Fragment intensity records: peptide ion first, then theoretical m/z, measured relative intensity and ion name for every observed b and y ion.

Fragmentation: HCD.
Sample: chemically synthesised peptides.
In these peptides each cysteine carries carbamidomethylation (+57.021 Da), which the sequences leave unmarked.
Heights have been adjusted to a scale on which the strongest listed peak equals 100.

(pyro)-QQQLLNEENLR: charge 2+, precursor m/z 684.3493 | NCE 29
<peaks>
  175.119 <6> y1
  240.098 <17> b2
  288.203 <4> y2
  368.156 <100> b3
  402.246 <7> y3
  481.241 <35> b4
  531.289 <11> y4
  564.804 <1> y9++
  594.325 <5> b5
  660.331 <16> y5
  774.374 <67> y6
  837.410 <3> b7
  887.458 <47> y7
  1000.542 <15> y8
  1128.601 <2> y9
</peaks>

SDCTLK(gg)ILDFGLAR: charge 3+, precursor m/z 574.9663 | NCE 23
<peaks>
  175.119 <2> y1
  203.066 <11> b2
  246.156 <5> y2
  282.169 <7> y5++
  339.682 <3> y6++
  359.240 <6> y3
  363.097 <7> b3
  396.224 <12> y7++
  410.187 <6> b6++
  416.262 <40> y4
  464.145 <5> b4
  466.729 <11> b7++
  523.271 <13> b8++
  563.330 <40> y5
  573.835 <21> y9++
  577.229 <18> b5
  580.784 <15> b9++
  630.377 <9> y10++
  654.319 <4> b10++
  678.357 <100> y6
  680.901 <17> y11++
  682.829 <1> b11++
  739.371 <1> b12++
  760.916 <26> y12++
  791.441 <37> y7
  818.430 <3> y13++
  819.367 <21> b6
  904.525 <11> y8
  932.451 <31> b7
  1045.535 <3> b8
  1160.562 <5> b9
</peaks>

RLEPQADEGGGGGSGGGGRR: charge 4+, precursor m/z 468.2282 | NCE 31
<peaks>
  175.119 <4> y1
  270.192 <5> b2
  273.139 <2> y10+++
  280.157 <2> y6++
  292.146 <2> y11+++
  312.677 <7> b5++
  323.673 <3> y7++
  348.195 <2> b6++
  352.183 <7> y8++
  380.694 <16> y9++
  399.235 <46> b3
  409.205 <21> y10++
  437.716 <36> y11++
  466.226 <100> y12++
  491.226 <1> y17+++
  496.288 <6> b4
  530.748 <39> y13++
  588.261 <31> y14++
  623.780 <23> y15++
  695.383 <9> b6
  810.410 <16> b7
  939.453 <2> b8
</peaks>

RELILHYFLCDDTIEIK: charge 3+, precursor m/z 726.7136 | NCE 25
<peaks>
  147.113 <18> y1
  260.197 <42> y2
  381.735 <100> b6++
  389.239 <11> y3
  463.266 <91> b7++
  512.319 <4> b4
  536.801 <82> b8++
  553.774 <4> y9++
  593.343 <60> b9++
  603.371 <12> y5
  625.403 <37> b5
  627.308 <4> y10++
  673.358 <18> b10++
  708.839 <20> y11++
  730.871 <15> b11++
  762.462 <42> b6
  777.369 <13> y12++
  788.385 <23> b12++
  833.425 <13> y7
  838.909 <27> b13++
  895.451 <19> b14++
  925.525 <13> b7
  959.972 <78> b15++
  993.456 <57> y8
  1016.514 <15> b16++
  1106.540 <46> y9
  1253.608 <50> y10
  1416.672 <15> y11
</peaks>